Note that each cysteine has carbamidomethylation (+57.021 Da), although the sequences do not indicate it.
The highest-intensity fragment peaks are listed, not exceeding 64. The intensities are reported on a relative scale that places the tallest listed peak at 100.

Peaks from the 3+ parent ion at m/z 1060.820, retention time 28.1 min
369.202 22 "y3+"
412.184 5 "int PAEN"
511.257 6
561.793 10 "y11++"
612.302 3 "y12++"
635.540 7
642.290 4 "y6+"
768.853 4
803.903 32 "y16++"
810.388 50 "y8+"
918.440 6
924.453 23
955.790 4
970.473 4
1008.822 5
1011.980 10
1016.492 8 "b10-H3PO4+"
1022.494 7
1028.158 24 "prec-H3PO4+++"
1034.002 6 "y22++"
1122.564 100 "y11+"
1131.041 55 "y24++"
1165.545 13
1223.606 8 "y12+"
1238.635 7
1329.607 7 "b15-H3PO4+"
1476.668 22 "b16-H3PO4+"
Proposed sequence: S(+79.97)LEPAENVHGAGGGAFPASQTPSKPASADGHR
Estimated confidence: 90%
Other possibilities: none
Chemical formula: C131H203N42O49P; Calculated monoisotopic mass: 3179.4422 Da; Intensity explained: 79%; Bond coverage: 8 of 31; Measured neutral mass: 3179.438 Da

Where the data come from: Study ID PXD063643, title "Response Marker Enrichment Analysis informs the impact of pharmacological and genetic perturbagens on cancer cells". Material from Homo sapiens was analysed. Conditions of this sample: strain: MV4-11; material: acute myeloid leukaemia cell line cells; health: acute myeloid leukaemia; treatment: cytarabine; dose: 2 µM; time: 6 h; extract: phosphopeptide enrichment (TiO2). Cleavage enzyme: trypsin. The instrument in this experiment was Q Exactive.